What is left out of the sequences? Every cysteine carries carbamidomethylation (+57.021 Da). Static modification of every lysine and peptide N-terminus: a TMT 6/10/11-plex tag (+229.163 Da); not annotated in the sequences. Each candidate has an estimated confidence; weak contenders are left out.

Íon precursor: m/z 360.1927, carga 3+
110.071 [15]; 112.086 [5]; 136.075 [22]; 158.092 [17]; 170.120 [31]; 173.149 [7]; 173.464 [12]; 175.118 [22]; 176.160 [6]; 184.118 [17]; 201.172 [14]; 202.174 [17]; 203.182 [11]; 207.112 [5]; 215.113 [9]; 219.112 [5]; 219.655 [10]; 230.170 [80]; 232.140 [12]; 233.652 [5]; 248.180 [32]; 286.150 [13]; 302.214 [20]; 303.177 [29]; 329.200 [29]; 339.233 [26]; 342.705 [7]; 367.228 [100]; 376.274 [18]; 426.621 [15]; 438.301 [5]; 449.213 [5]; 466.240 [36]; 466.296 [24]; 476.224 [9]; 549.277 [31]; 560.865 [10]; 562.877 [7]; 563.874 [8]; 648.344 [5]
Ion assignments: 175.118 is y1 +R; 232.140 is y2 +G; 303.177 is y3 +A; 466.240 is y4 +Y; 367.228 is b1 +H; 184.118 is b1^2+; 466.296 is b2 +V; 233.652 is b2^2+; 158.092 is y1-NH3; 215.113 is y2-NH3; 286.150 is y3-NH3; 449.213 is y4-NH3; 549.277 is y5-CH4SO; 648.344 is y6-CH4SO; 339.233 is a1; 438.301 is a2; 110.071 is immonium H; 112.086 is immonium R-NH3; 136.075 is immonium Y; 230.170 is whole tag
Suggested sequence: HVM(+15.99)YAGR [confident]
Modifications: oxidation on M3 | Explained intensity: 63% | Cleavages seen: 6 of 6 | From protein: 2-oxoglutarate dehydrogenase, mitochondrial (CTHT_0001270, G0RZ09) | Protein's organism: Chaetomium thermophilum | Order not shown by the fragments: none

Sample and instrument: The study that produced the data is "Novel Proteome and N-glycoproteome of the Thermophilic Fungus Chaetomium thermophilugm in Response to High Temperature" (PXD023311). The sample under study is from Thermochaetoides thermophila. Sample conditions: strain: CGMCC 3.17990; material: mycelium; medium: CCM medium; time: 3 days growth; temperature: 30, 50 and 55 °C mixed in one TMT set; fraction: 3. Enzyme: trypsin. Instrument: Q Exactive Plus, HCD.